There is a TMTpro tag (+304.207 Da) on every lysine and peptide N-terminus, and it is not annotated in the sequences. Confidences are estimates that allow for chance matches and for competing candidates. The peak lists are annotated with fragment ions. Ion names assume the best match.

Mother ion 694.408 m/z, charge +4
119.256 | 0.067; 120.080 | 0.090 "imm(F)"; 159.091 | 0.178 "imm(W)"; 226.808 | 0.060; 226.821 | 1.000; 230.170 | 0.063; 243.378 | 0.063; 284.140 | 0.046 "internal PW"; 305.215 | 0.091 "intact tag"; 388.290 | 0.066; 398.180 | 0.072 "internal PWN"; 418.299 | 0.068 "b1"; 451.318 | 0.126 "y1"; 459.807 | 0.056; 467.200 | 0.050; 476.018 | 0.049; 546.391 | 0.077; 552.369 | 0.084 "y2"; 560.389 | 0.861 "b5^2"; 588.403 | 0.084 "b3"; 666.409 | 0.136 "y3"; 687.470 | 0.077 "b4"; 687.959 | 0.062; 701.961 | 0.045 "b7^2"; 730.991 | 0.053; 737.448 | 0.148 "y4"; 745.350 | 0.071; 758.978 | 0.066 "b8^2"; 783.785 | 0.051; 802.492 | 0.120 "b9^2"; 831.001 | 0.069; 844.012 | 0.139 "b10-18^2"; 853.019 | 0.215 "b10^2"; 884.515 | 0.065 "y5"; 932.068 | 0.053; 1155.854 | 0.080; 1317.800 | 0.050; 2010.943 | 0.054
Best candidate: LGIVKPWNSTWFANTK
Conf.: 0.99
Elemental formula: C113[13C]21H207N25[15N]6O31; Explained intensity: 56%; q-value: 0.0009; Measured neutral mass: 2773.603 Da

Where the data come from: For digestion, trypsin was used. Measured on Orbitrap Fusion Lumos.